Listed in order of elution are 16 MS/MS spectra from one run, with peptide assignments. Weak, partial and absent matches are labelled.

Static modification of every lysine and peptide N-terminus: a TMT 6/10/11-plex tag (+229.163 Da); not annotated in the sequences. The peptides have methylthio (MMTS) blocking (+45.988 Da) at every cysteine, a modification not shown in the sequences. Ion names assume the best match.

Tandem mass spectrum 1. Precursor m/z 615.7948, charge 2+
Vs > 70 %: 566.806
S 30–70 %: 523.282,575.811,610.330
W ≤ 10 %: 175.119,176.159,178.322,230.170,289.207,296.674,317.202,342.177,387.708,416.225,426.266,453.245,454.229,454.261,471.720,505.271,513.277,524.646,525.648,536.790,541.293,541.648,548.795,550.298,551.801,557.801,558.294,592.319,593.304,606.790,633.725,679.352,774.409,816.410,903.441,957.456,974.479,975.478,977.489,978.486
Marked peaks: y1 = 175.12; tag ion = 230.17; a1 = 289.21; b1 = 317.20; y3-NH3 = 342.18; b6-H3PO4++ = 387.71; y4 = 416.23; a2 = 426.27; b2 = 454.26; y5 = 513.28; b3-H3PO4 = 523.28; parent-H3PO4++ = 566.81; y6-H2O = 592.32; y6-NH3 = 593.30; parent-H2O++ = 606.79; y6 = 610.33; y7-H3PO4 = 679.35; b6-H3PO4 = 774.41; y8-H3PO4 = 816.41
Likeliest peptide: SHS(+79.97)PPGPSR - 99%
Measured neutral mass: 1229.575 Da

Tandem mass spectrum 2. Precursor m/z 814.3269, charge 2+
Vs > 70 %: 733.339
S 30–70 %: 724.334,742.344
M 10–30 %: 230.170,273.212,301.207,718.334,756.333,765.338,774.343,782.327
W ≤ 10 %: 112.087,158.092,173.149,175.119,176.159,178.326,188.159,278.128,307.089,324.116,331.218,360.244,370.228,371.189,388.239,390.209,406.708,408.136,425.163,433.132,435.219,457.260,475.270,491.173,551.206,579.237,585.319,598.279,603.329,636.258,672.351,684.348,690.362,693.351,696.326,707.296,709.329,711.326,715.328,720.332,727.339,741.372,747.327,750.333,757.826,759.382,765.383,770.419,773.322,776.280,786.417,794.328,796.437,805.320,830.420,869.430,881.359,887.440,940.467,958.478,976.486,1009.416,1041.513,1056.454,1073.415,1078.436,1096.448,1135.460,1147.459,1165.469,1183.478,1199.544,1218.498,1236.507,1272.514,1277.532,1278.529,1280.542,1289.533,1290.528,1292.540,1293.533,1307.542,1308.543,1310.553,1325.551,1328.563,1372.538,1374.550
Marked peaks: imm. R-NH3 = 112.09; y1-NH3 = 158.09; y1 = 175.12; tag ion = 230.17; a1 = 273.21; b1 = 301.21; y2-NH3 = 307.09; y2 = 324.12; a2 = 360.24; b2-H2O = 370.23; b2 = 388.24; y3-NH3 = 408.14; y3 = 425.16; b3-H2O = 457.26; b3 = 475.27; y5-CH4SO = 579.24; b4-H2O = 585.32; b4 = 603.33; y6-CH4SO = 636.26; b5-H2O = 672.35; b5 = 690.36; y7-CH4SO = 707.30; b6-H3PO4 = 759.38; parent-H3PO4++ = 765.34; parent-CH4SO++ = 782.33; parent-H2O++ = 805.32; b7-H3PO4 = 830.42; b8-H3PO4 = 887.44; b9-H3PO4 = 958.48; b9 = 1056.45
Likeliest peptide: ASSQSS(+79.97)AGAM(+15.99)TCR - 90%; alternatively ASSQS(+79.97)SAGAM(+15.99)TCR - 10%
Measured neutral mass: 1626.639 Da

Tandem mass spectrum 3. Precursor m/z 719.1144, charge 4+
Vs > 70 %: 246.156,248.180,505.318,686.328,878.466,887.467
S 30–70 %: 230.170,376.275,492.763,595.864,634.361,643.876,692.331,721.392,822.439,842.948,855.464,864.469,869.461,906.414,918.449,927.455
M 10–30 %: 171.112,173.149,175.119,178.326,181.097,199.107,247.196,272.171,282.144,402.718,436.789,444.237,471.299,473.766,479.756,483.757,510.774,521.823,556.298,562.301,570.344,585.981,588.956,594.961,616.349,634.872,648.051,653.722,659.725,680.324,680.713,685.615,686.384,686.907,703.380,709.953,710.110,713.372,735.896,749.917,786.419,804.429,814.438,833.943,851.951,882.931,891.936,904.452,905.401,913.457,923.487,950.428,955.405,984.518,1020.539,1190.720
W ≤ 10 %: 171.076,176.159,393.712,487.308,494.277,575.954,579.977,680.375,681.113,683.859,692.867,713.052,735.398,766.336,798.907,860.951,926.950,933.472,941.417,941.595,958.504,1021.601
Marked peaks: tag ion = 230.17; y1 = 376.28; y5-H2O++ = 402.72; b3++ = 436.79; b4-H3PO4++ = 471.30; y2-H2O = 487.31; y2 = 505.32; y7++ = 510.77; b5-H3PO4++ = 521.82; b5-NH3++ = 562.30; b6-H3PO4++ = 570.34; b10+++ = 575.95; b11+++ = 594.96; y3-H2O = 616.35; y3 = 634.36; b7-H3PO4++ = 634.87; b7++ = 683.86; y4-H2O = 703.38; y4 = 721.39; b9-H3PO4++ = 749.92; b9++ = 798.91; y5-H2O = 804.43; b10-H3PO4++ = 814.44; y5 = 822.44; b11-H3PO4++ = 842.95; b12-H3PO4++ = 878.47; b11-H2O++ = 882.93; b11++ = 891.94; b12-H2O++ = 918.45; y6 = 923.49; b12++ = 927.46; b4-H3PO4 = 941.60; y7 = 1020.54
Likeliest peptide: RKES(+79.97)TPETEEGAPTTSEEK - 80%; alternatively RKEST(+79.97)PETEEGAPTTSEEK - 15%
Measured neutral mass: 2872.428 Da

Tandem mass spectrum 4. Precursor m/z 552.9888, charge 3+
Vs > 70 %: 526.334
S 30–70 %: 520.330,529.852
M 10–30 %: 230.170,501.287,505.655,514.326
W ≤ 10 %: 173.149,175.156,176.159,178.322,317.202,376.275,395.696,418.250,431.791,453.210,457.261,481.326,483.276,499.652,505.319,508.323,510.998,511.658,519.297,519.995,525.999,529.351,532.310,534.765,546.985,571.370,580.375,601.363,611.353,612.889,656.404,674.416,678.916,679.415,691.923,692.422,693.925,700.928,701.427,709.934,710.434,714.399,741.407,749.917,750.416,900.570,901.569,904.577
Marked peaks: tag ion = 230.17; b1 = 317.20; y1 = 376.28; b2 = 418.25; y3++ = 431.79; y4++ = 481.33; b3-H3PO4 = 501.29; y2 = 505.32; parent-H3PO4+++ = 520.33; y5++ = 529.85; parent-H2O+++ = 546.99; y6-H3PO4++ = 571.37; y6-H2O++ = 611.35
Likeliest peptide: STT(+79.97)PVKEK - 98%
Measured neutral mass: 1655.945 Da

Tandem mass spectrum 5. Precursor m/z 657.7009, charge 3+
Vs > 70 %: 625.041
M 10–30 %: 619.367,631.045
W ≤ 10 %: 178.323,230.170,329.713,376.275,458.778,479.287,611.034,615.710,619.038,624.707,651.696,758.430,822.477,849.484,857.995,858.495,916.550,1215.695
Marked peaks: tag ion = 230.17; y4-H3PO4++ = 329.71; y1 = 376.28; b4++ = 458.78; y7-H3PO4++ = 479.29; parent-H3PO4+++ = 625.04; parent-H2O+++ = 651.70; b4 = 916.55; b7 = 1215.70
Likeliest peptide: AKEELGEGS(+79.97)RK - 90%
Measured neutral mass: 1970.081 Da

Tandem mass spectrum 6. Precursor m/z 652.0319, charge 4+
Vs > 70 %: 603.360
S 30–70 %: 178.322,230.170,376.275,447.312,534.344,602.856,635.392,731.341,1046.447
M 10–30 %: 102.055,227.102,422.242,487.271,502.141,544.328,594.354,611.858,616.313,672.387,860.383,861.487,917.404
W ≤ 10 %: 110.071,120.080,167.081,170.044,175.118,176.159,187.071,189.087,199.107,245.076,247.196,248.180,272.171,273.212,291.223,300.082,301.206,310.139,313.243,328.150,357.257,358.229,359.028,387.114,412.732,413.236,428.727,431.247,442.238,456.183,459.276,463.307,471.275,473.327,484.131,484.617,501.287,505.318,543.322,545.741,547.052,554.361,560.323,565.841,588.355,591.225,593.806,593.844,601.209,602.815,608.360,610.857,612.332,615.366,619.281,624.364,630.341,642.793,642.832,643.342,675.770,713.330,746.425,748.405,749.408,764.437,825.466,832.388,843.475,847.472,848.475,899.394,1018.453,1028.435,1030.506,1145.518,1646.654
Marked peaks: imm. E = 102.06; tag ion = 230.17; a1 = 273.21; b1 = 301.21; PET-H2O internal = 310.14; PET internal = 328.15; b2 = 358.23; y1 = 376.28; y6-H2O++ = 422.24; y6++ = 431.25; y2 = 447.31; a3 = 459.28; b3 = 487.27; y3 = 534.34; b4 = 616.31; y4 = 635.39; b5-H2O = 713.33; b5 = 731.34; y5-H2O = 746.43; y5 = 764.44; a6 = 832.39; y6-H2O = 843.48; b6 = 860.38; y6 = 861.49; b7-H2O = 899.39; b7 = 917.40; a8 = 1018.45; b8-H2O = 1028.44; b8 = 1046.45; b9 = 1145.52; b14-H3PO4 = 1646.65
Likeliest peptide: AGEEDEGEVDSDS(+79.97)DPETSAK - 50%; alternatively AGEEDEGEVDS(+79.97)DSDPETSAK - 50%
Measured neutral mass: 2604.098 Da

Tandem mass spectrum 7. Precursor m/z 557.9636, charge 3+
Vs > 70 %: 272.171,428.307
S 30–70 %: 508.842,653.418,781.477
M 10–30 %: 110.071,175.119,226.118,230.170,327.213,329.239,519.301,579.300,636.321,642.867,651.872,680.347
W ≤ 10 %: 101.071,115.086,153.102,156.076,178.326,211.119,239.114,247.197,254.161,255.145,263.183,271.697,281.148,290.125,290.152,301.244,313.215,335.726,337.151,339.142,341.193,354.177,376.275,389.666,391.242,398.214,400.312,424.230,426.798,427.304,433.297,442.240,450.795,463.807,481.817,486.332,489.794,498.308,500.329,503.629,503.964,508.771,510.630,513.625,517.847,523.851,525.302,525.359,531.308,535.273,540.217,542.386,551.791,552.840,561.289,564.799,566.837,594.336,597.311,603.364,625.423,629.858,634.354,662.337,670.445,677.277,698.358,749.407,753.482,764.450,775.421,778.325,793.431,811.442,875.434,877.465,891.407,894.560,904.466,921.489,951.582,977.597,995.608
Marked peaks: imm. Q = 101.07; imm. H = 110.07; y1 = 175.12; TH-CO internal = 211.12; PQ internal = 226.12; tag ion = 230.17; TH internal = 239.11; y2-H2O = 254.16; y2-NH3 = 255.15; y2 = 272.17; y5-H3PO4++ = 290.15; a1 = 301.24; b1 = 329.24; y5++ = 339.14; y3-H3PO4 = 341.19; PQQ internal = 354.18; y6++ = 389.67; a2 = 400.31; b2 = 428.31; y4-H3PO4 = 442.24; parent-H3PO4+++ = 525.30; b3 = 525.36; y4 = 540.22; b8++ = 566.84; y5-H3PO4 = 579.30; a4 = 625.42; b10-H3PO4++ = 651.87; b4 = 653.42; y5 = 677.28; y6-H3PO4 = 680.35; a5 = 753.48; b5-NH3 = 764.45; y6 = 778.33; b5 = 781.48; y7-H3PO4 = 793.43; y7 = 891.41; b6 = 894.56; y8-H3PO4 = 921.49; b7-H2O = 977.60; b7 = 995.61
Likeliest peptide: VVPQQITHTS(+79.97)PR - 98%
Measured neutral mass: 1670.869 Da

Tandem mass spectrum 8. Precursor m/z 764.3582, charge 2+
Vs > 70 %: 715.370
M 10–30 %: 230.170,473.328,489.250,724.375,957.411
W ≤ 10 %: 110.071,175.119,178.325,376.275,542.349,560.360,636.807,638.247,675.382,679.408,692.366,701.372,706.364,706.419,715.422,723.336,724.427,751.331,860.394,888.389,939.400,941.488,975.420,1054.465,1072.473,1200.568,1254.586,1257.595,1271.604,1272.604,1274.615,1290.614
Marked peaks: imm. H = 110.07; tag ion = 230.17; y1 = 376.28; y2 = 473.33; b3 = 489.25; y3-H3PO4 = 542.35; b4 = 638.25; y4-H3PO4 = 679.41; parent-H3PO4++ = 715.37; a5 = 723.34; b5 = 751.33; a6 = 860.39; b6 = 888.39; y6-H3PO4 = 941.49; b7-H3PO4 = 957.41; b8-H3PO4 = 1054.47
Likeliest peptide: GSDCLHS(+79.97)PK - 99%
Measured neutral mass: 1526.702 Da

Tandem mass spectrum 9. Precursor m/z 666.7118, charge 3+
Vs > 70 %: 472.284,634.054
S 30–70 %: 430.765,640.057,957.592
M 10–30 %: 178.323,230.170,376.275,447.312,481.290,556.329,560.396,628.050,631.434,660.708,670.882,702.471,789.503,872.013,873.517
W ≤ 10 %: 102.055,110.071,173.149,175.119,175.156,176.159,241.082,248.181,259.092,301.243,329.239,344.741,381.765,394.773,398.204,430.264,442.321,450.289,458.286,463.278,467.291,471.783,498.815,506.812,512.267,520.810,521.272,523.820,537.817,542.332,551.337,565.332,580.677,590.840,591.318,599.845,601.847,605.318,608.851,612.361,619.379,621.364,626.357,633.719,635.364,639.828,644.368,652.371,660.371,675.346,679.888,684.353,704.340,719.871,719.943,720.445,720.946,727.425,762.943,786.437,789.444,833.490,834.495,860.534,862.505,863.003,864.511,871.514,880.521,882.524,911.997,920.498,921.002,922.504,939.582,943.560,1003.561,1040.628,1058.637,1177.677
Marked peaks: tag ion = 230.17; b2++ = 344.74; y1 = 376.28; PASAA internal = 398.20; b4++ = 430.77; y2 = 447.31; b5-H3PO4++ = 472.28; b5-H2O++ = 512.27; b6-H3PO4++ = 520.81; b5++ = 521.27; b7-H3PO4++ = 556.33; y3 = 560.40; b8-H3PO4++ = 599.85; b7++ = 605.32; y4 = 631.43; parent-H3PO4+++ = 634.05; b9-H3PO4++ = 635.36; b8-H2O++ = 639.83; parent-H2O+++ = 660.71; b10-H3PO4++ = 670.88; b9-H2O++ = 675.35; b9++ = 684.35; y5 = 702.47; b10++ = 719.87; b11-H3PO4++ = 727.43; b12-H3PO4++ = 762.94; y6 = 789.50; y8-H2O = 939.58; b5-H3PO4 = 943.56; y8 = 957.59
Likeliest peptide: TKGDT(+79.97)PASAALAK - 75%; alternatively T(+79.97)KGDTPASAALAK - 25%
Measured neutral mass: 1997.114 Da

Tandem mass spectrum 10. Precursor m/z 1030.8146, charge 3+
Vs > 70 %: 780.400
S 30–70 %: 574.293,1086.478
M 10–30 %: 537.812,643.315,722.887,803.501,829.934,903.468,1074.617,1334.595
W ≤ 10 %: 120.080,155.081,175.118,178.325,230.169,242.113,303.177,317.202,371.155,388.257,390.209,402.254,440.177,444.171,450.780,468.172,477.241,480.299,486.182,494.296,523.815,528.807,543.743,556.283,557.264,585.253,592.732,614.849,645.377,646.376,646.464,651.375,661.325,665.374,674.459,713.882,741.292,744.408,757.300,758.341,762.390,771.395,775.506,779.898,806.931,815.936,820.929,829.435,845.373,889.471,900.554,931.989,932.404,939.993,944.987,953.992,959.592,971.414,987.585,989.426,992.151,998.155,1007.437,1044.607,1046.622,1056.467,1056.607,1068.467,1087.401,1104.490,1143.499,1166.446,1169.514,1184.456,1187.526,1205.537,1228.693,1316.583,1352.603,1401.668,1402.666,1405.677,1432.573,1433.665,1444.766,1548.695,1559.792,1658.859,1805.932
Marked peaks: imm. F = 120.08; PG internal = 155.08; y1 = 175.12; tag ion = 230.17; SPG internal = 242.11; y2 = 303.18; b1 = 317.20; PGTD internal = 371.16; y3 = 390.21; b3++ = 402.25; PGSSD internal = 444.17; b4++ = 450.78; y4 = 477.24; PGTDD internal = 486.18; b5++ = 494.30; b6-H2O++ = 528.81; b6++ = 537.81; y11-H3PO4++ = 543.74; y5-H2O = 556.28; y5-NH3 = 557.26; y5 = 574.29; PGTDDV internal = 585.25; y11++ = 592.73; b8++ = 614.85; y6-H3PO4 = 643.32; a2 = 646.46; b9++ = 665.37; b2 = 674.46; b10-H2O++ = 713.88; b10++ = 722.89; y6 = 741.29; y7-H3PO4 = 758.34; b11-H2O++ = 771.40; a3 = 775.51; b11++ = 780.40; b3 = 803.50; b12-H2O++ = 820.93; b12++ = 829.93; y8-H3PO4 = 845.37; b4 = 900.55; b13++ = 903.47; y9-H3PO4 = 932.40; b14-H2O++ = 944.99; b14++ = 953.99; a5 = 959.59; b5 = 987.59; y10-H3PO4 = 989.43; parent-H3PO4+++ = 998.16; a6 = 1046.62; b6-H2O = 1056.61; b6 = 1074.62; y11-H3PO4 = 1086.48; y10 = 1087.40; y11-H2O = 1166.45; y11 = 1184.46; y12-H3PO4 = 1187.53; b8 = 1228.69; y13-H3PO4 = 1334.60; y13 = 1432.57; y14-H3PO4 = 1433.67; b10 = 1444.77; y15-H3PO4 = 1548.70; b11 = 1559.79; b12 = 1658.86; b13 = 1805.93
Likeliest peptide: SKEPSSPGTDDVFTPGSSDS(+79.97)PSSQR - 98%
Measured neutral mass: 3089.422 Da

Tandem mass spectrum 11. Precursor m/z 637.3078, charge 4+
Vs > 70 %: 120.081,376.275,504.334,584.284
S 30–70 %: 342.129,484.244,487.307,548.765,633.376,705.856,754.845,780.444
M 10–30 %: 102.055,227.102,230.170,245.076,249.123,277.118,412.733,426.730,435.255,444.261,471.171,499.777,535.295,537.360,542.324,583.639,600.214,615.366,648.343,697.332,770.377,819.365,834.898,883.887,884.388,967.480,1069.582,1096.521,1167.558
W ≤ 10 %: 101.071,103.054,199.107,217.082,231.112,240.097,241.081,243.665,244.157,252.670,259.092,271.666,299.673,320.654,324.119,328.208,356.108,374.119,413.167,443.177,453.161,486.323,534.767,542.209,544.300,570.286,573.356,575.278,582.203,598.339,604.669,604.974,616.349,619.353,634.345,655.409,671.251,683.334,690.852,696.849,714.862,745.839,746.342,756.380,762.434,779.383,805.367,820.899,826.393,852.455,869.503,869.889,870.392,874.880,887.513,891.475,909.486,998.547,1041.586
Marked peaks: imm. Q = 101.07; imm. E = 102.06; imm. F = 120.08; PE-CO internal = 199.11; DE-CO internal = 217.08; PE internal = 227.10; tag ion = 230.17; EE-H2O internal = 241.08; y2-NH3++ = 244.16; DE internal = 245.08; EF-CO internal = 249.12; y2++ = 252.67; EE internal = 259.09; b3-H3PO4++ = 271.67; EF internal = 277.12; b3++ = 320.65; PED-H2O internal = 324.12; b4-H3PO4++ = 328.21; PED internal = 342.13; EDE-H2O internal = 356.11; EDE internal = 374.12; y1 = 376.28; DEAP internal = 413.17; b5++ = 426.73; b6-H3PO4++ = 435.26; PEDE internal = 471.17; b6++ = 484.24; y2-H2O = 486.32; y2-NH3 = 487.31; b7-H3PO4++ = 499.78; y2 = 504.33; b8-H3PO4++ = 535.30; b3-H3PO4 = 542.32; b7++ = 548.77; b8-H2O++ = 575.28; b8++ = 584.28; PEDEE internal = 600.21; y3-H2O = 615.37; y3-NH3 = 616.35; y3 = 633.38; b10-H3PO4++ = 648.34; b4-H3PO4 = 655.41; b10++ = 697.33; b11-H3PO4++ = 705.86; b11-H2O++ = 745.84; b11-H2O++ isotope = 746.34; b11++ = 754.85; y4-H2O = 762.43; b12-H3PO4++ = 770.38; y4 = 780.44; b12++ = 819.37; b13-H3PO4++ = 834.90; b5 = 852.46; b6-H3PO4 = 869.50; b13-H2O++ = 874.88; b13++ = 883.89; b13++ isotope = 884.39; y5-H2O = 891.48; y5 = 909.49; b6 = 967.48; b7-H3PO4 = 998.55; b8-H3PO4 = 1069.58; b7 = 1096.52; b8 = 1167.56
Likeliest peptide: RSS(+79.97)LVDEAPEDEEFEQK - 65%; alternatively RS(+79.97)SLVDEAPEDEEFEQK - 30%
Measured neutral mass: 2545.202 Da

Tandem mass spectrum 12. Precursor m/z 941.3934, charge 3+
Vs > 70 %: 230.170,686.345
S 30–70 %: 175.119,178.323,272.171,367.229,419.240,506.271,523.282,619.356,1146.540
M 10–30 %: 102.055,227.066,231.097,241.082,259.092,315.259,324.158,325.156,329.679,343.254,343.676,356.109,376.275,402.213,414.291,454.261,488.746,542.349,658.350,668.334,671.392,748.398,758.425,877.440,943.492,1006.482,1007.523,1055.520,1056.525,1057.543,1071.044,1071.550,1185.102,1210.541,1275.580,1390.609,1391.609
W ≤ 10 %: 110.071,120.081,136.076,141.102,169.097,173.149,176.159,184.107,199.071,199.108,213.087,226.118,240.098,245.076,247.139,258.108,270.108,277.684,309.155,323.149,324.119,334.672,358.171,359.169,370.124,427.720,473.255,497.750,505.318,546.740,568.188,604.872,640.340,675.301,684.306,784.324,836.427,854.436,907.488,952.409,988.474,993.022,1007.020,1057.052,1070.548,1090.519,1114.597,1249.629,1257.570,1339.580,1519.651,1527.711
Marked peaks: imm. E = 102.06; imm. H = 110.07; imm. F = 120.08; imm. Y = 136.08; y1 = 175.12; PAG internal = 226.12; tag ion = 230.17; b4-H3PO4++ = 343.68; b1 = 367.23; y3-NH3 = 402.21; y3 = 419.24; b6-H3PO4++ = 427.72; b2 = 454.26; y4 = 506.27; b3-H3PO4 = 523.28; b8-H2O++ = 546.74; y5 = 619.36; b4-H3PO4 = 686.35; y6 = 748.40; b4 = 784.32; b6-H3PO4 = 854.44; y7 = 877.44; b6 = 952.41; y8-H2O = 988.47; y8 = 1006.48; y10-CH4SO = 1146.54; y10 = 1210.54; y11-CH4SO = 1275.58; y11 = 1339.58; y12-CH4SO = 1390.61; y12-CH4SO isotope = 1391.61; y13-CH4SO = 1519.65
Likeliest peptide: HSS(+79.97)YPAGTEEDEGM(+15.99)EEELSPFR - 95%; alternatively HS(+79.97)SYPAGTEEDEGM(+15.99)EEELSPFR - 5%
Measured neutral mass: 2821.158 Da

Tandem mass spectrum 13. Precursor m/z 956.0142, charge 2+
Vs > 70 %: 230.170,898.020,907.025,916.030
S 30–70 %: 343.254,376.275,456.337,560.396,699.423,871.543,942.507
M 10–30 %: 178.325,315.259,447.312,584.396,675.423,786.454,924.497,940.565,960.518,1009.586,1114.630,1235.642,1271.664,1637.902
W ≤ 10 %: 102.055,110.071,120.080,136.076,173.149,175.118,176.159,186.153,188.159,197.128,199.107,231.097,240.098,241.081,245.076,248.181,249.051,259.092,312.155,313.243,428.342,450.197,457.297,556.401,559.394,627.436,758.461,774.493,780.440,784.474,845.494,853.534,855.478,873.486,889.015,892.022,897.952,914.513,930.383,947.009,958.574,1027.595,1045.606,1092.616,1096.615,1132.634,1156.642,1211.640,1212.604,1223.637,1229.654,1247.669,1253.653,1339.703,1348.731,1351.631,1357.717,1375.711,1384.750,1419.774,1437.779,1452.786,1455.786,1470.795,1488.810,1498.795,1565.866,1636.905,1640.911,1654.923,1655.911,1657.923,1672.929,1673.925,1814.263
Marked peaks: PV internal = 197.13; tag ion = 230.17; PVD internal = 312.16; a1 = 315.26; b1 = 343.25; y1 = 376.28; a2 = 428.34; y2 = 447.31; b2 = 456.34; a3 = 556.40; y3 = 560.40; b3 = 584.40; y4 = 675.42; b4 = 699.42; a5 = 758.46; y5 = 774.49; b5 = 786.45; a6 = 845.49; y6-H2O = 853.53; b6-H2O = 855.48; y6 = 871.54; b6 = 873.49; parent-H3PO4++ = 907.03; y7-H3PO4 = 940.57; b7-H3PO4 = 942.51; parent-H2O++ = 947.01; y8-H3PO4 = 1027.60; y9-H3PO4 = 1114.63; y9 = 1212.60; y10-H3PO4 = 1229.65; b10-H3PO4 = 1253.65; b10 = 1351.63; y11-H3PO4 = 1357.72; b12-H3PO4 = 1437.78; y12-H3PO4 = 1470.80
Likeliest peptide: LLQDSSS(+79.97)PVDLAK - 95%
Measured neutral mass: 1910.014 Da

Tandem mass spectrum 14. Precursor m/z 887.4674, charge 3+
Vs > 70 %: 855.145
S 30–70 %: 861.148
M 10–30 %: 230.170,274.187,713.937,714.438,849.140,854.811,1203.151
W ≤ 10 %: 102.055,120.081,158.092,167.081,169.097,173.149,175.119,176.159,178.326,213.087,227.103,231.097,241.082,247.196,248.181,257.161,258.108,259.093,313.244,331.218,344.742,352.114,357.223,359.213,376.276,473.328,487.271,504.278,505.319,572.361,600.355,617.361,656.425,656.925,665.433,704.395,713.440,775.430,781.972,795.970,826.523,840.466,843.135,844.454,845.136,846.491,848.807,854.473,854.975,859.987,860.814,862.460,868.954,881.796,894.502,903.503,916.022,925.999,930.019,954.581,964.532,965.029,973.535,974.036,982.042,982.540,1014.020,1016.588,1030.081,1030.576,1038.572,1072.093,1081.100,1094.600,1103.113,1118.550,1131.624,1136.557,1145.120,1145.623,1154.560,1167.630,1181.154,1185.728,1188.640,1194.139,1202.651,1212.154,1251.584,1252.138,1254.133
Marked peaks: imm. E = 102.06; y1-NH3 = 158.09; y1 = 175.12; tag ion = 230.17; y2-NH3 = 257.16; y2 = 274.19; a1 = 331.22; b1 = 359.21; b2 = 487.27; y4 = 504.28; a3 = 572.36; b3 = 600.36; y5 = 617.36; b7++ = 656.43; b7++ isotope = 656.93; y6 = 704.40; b4 = 713.44; b8++ = 713.94; LQKD internal = 714.44; y7 = 775.43; b5 = 826.52; y8-H3PO4 = 844.45; parent-H3PO4+++ = 854.81; b10++ = 859.99; y13-H3PO4++ = 868.95; parent-NH3+++ = 881.80; b11-H3PO4++ = 894.50; b12-H3PO4++ = 930.02; b6 = 954.58; b13-H3PO4++ = 973.54; b13-H3PO4++ isotope = 974.04; y15-H3PO4++ = 982.04; y15-H3PO4++ isotope = 982.54; b13-NH3++ = 1014.02; b14-H3PO4++ = 1030.08; b14-H3PO4++ isotope = 1030.58; y16-H3PO4++ = 1038.57; y10-H3PO4 = 1136.56; b16-H3PO4++ = 1145.12; b16-H3PO4++ isotope = 1145.62; y11-H3PO4 = 1251.58
Likeliest peptide: EQILLQKDYES(+79.97)ASLTEVR - 99%
Measured neutral mass: 2659.380 Da

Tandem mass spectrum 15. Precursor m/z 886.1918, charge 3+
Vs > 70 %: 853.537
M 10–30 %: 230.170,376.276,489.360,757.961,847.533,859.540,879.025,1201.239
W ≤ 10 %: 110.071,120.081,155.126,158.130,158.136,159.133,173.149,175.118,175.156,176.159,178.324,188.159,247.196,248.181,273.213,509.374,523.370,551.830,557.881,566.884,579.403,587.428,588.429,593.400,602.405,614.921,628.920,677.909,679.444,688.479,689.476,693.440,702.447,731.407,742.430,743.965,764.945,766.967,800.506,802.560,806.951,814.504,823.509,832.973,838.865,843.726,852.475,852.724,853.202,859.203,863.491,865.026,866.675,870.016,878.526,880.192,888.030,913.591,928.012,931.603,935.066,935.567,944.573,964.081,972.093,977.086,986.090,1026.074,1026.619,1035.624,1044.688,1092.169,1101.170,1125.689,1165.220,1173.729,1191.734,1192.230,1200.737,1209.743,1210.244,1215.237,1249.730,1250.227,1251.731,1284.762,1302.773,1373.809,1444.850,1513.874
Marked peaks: tag ion = 230.17; y1 = 376.28; y2 = 489.36; b3++ = 523.37; b4-H3PO4++ = 557.88; b1 = 587.43; y3 = 588.43; b5-H3PO4++ = 593.40; b6-H3PO4++ = 628.92; b6++ = 677.91; b2 = 688.48; y4 = 689.48; b7-H3PO4++ = 693.44; b7++ = 742.43; b8-H3PO4++ = 757.96; y5 = 802.56; b8++ = 806.95; b9-H3PO4++ = 814.50; parent-H3PO4+++ = 853.54; b9++ = 863.49; b10-H3PO4++ = 879.03; parent-H2O+++ = 880.19; y6-H2O = 913.59; b10++ = 928.01; y6 = 931.60; b11-H3PO4++ = 935.57; b12-H3PO4++ = 986.09; b12-H2O++ = 1026.07; b13-H3PO4++ = 1035.62; y7 = 1044.69; b14-H3PO4++ = 1092.17; y8 = 1173.73; y9-H2O = 1284.76; y9 = 1302.77; y10 = 1373.81; y11 = 1444.85; y12-H3PO4 = 1513.87
Likeliest peptide: KTKS(+79.97)AAEELELTVLK - 98%
Measured neutral mass: 2655.554 Da

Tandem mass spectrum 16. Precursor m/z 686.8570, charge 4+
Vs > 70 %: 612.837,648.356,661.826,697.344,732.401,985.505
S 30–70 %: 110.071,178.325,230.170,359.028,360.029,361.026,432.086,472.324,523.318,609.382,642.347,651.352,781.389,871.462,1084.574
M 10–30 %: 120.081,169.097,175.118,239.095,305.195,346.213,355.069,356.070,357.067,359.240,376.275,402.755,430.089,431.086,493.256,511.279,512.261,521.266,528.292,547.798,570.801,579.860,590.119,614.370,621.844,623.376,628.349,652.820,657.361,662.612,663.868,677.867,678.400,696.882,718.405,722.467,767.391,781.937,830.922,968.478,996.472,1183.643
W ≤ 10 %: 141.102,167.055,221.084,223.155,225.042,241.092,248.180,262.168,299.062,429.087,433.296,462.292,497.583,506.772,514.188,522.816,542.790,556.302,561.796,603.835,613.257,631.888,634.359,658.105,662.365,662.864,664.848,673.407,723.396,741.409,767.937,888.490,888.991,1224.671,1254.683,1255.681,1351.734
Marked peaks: imm. H = 110.07; imm. F = 120.08; AP-CO internal = 141.10; AP internal = 169.10; y1 = 175.12; tag ion = 230.17; b2++ = 262.17; y5++ = 305.20; b4-H3PO4++ = 346.21; y3 = 359.24; b5-H3PO4++ = 402.76; y4 = 472.32; y8++ = 493.26; b11+++ = 497.58; NCLH internal = 514.19; b12+++ = 521.27; y9++ = 542.79; y5 = 609.38; b9-H3PO4++ = 612.84; b10-H3PO4++ = 648.36; b9-H2O++ = 652.82; b9++ = 661.83; parent-H3PO4++++ = 662.37; b11-H3PO4++ = 696.88; b10++ = 697.34; y6 = 722.47; b12-H3PO4++ = 732.40; b12++ = 781.39; b13-H3PO4++ = 781.94; b13++ = 830.92; y7 = 871.46; b15-H3PO4++ = 888.49; b15-H3PO4++ isotope = 888.99; y8-NH3 = 968.48; y8 = 985.51; y9 = 1084.57; y10 = 1183.64; b9-H3PO4 = 1224.67; y11 = 1254.68; y11 isotope = 1255.68; y12 = 1351.73
Likeliest peptide: HRVS(+79.97)LFGTDAPAVVNCLHILAR - 99%
Measured neutral mass: 2743.399 Da

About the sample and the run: Sample origin: Mus musculus. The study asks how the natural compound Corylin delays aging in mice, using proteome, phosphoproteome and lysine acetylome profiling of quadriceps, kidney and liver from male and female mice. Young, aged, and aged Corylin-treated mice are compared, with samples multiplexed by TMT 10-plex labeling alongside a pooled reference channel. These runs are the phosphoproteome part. Conditions of this sample: strain: C57BL/6J; material: quadriceps muscle; extract: TiO2 phosphopeptide enrichment (acetyl-lysine flow-through); sex: female; mixed groups: young, aged, aged + Corylin, pooled reference. The protein sample was treated with trypsin for digestion. Instrument: Orbitrap Fusion Lumos.